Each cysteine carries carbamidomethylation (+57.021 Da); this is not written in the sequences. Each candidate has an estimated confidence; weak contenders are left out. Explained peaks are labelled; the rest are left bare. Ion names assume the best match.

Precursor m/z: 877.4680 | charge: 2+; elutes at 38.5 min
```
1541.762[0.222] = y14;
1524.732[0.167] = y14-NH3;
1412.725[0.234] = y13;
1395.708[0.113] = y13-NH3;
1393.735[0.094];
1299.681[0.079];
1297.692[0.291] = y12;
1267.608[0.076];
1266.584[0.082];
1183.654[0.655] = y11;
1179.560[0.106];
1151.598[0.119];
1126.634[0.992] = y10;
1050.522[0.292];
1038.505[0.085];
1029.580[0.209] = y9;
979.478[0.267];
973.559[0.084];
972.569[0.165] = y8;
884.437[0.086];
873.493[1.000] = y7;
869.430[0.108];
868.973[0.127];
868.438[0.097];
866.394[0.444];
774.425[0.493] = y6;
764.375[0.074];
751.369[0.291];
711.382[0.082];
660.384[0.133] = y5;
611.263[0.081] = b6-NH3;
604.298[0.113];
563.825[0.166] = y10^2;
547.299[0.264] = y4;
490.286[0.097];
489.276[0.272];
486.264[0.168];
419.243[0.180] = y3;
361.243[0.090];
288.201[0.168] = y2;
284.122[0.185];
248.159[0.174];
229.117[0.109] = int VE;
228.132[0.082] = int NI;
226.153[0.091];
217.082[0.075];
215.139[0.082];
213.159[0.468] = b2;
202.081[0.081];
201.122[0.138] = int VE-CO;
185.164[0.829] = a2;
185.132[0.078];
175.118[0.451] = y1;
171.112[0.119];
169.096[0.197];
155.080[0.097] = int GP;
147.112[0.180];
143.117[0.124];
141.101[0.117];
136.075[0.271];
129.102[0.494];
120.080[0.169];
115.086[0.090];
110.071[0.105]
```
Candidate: LVEDNGPGVVNIQMIR - 99%
Chemical formula: C75H128N22O24S; Precursor mass error: +1.2 ppm; Share of listed intensity explained: 56%; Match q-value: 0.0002; Neutral mass: 1752.921 Da; Order not shown by the fragments: L1-V2
Probably mixed in: IGLGGGAASSMTTGSNSEALDFDSVQR/3 at m/z 876.75, with 171.112 b2 | 489.276 y4 | 604.298 y5 | 751.369 y6 | 866.394 y7 | 979.478 y8 | 1050.522 y9 | 1179.560 y10 | 1266.584 y11

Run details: Sample details: organism: human gut metagenome; material: feces (ex vivo cultured gut microbiota). Proteins were digested with trypsin. MS2 spectra: HCD, acquired on Orbitrap Exploris 480.